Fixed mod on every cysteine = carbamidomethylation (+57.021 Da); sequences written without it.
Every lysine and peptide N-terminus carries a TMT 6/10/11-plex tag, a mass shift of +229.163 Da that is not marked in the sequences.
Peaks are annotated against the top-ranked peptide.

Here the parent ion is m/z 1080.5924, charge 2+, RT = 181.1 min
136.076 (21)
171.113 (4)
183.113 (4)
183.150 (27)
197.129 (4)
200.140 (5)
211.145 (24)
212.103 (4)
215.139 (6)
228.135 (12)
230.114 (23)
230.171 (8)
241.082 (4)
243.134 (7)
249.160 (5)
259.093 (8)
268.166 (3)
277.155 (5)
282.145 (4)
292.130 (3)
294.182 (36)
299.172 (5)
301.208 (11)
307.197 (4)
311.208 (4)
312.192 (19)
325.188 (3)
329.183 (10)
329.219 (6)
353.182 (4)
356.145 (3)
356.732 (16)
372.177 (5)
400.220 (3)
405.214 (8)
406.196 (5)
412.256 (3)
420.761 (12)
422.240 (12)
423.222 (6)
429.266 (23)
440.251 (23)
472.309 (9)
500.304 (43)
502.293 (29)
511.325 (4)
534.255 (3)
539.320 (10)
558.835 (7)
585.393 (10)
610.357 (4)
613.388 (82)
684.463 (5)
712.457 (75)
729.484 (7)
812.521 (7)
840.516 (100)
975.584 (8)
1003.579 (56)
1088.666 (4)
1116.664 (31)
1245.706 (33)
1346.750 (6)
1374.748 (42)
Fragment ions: b1+ +A (301.208), b2+ +Q (429.266), b3+ +A (500.304), b4+ +L (613.388), b5+ +V (712.457), b6+ +Q (840.516), b7+ +Y (1003.579), b8+ +L (1116.664), b9+ +E (1245.706), b10+ +E (1374.748), y3-H2O+ (230.114), y4-H2O+ (329.183), a3+ (472.309), a4+ (585.393), a5+ (684.463), a6+ (812.521), a7+ (975.584), a8+ (1088.666), a10+ (1346.750), int(VA) (171.113), int(PL-CO) (183.150), int(LT-H2O) (197.129), int(VQ-CO) (200.140), int(PL) (211.145), int(LT) (215.139), int(VQ) (228.135), int(EE-H2O) (241.082), int(LE) (243.134), int(YL-CO) (249.160), int(EE) (259.093), int(YL) (277.155), int(QY) (292.130), int(PLT-H2O) (294.182), int(QVA) (299.172), int(PLT) (312.192), int(EEP) (356.145), int(LEE) (372.177), int(TQVA) (400.220), int(QYL) (405.214), int(YLE) (406.196), int(QALV) (412.256), int(PLTQ) (440.251), int(QYLE) (534.255), int(PLTQV) (539.320), int(PLTQVA) (610.357), Y immonium (136.076), whole tag (230.171)
Putative peptide: AQALVQYLEEPLTQVAAS
Certainty: 99%
Next best: nothing close
Mods: only the fixed ones; Theoretical neutral mass: 2159.1677 Da; Mass error: +1.2 ppm; Bonds covered: 10 of 17; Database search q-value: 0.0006; Organism: Homo sapiens; Neutral mass: 2159.170 Da

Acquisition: Sample species: Homo sapiens. Sample conditions: material: lung tissue; clinical group: never-smoker lung adenocarcinoma without EGFR or ALK alteration; extract: tryptic peptides, high-pH reversed-phase fraction, global proteome; fraction: 24. The proteins underwent trypsin digestion. The instrument in this experiment was Q Exactive; ions were fragmented by HCD.